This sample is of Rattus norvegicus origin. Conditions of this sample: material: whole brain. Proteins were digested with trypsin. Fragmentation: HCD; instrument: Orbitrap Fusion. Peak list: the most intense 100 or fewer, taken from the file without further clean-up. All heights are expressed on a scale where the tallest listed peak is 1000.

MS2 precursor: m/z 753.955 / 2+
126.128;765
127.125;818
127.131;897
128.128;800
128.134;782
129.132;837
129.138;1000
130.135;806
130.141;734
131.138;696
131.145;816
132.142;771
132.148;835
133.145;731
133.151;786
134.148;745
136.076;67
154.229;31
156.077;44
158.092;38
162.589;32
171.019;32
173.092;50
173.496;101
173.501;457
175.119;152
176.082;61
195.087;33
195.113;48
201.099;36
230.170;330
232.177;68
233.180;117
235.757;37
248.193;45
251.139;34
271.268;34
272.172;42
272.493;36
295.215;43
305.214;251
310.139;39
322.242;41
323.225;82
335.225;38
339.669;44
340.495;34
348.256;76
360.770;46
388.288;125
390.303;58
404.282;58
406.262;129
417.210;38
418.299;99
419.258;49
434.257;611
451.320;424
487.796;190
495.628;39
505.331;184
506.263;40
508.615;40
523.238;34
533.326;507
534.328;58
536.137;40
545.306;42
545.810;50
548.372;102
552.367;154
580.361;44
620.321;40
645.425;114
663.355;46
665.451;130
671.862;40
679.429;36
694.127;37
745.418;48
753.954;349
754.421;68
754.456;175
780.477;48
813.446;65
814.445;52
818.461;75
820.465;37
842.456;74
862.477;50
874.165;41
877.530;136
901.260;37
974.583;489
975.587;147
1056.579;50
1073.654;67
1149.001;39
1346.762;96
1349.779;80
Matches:
#1 (tmtpro)-EVPPDITK(tmtpro)	almost certain
PTMs: a TMTpro tag on the N-terminus and a TMTpro tag on K8 | Elemental formula: C56[13C]14H117N11[15N]4O20 | Explained intensity: 81% | Backbone bonds with an ion: 7 of 7 | Neutral mass: 1505.895 Da | Order not fixed by the main ion series: none
Matched peaks: 451.320: y1, 552.367: y2, 665.451: y3, 780.477: y4, 877.530: y5, 974.583: y6, 487.796: y6++, 1073.654: y7, 434.257: b1, 533.326: b2, 842.456: b5, 1056.579: b7, 406.262: a1, 505.331: a2, 753.954: p++, 195.113: internal PP, 310.139: internal PPD, 305.214: intact tag, 126.128: tag reporter, 127.125: tag reporter, 127.131: tag reporter, 128.128: tag reporter, 128.134: tag reporter, 129.132: tag reporter, 129.138: tag reporter, 130.135: tag reporter, 130.141: tag reporter, 131.138: tag reporter, 131.145: tag reporter, 132.142: tag reporter, 132.148: tag reporter, 133.145: tag reporter, 133.151: tag reporter, 134.148: tag reporter, 534.328: b2 13C, 754.456: p++ 13C, 975.587: y6 13C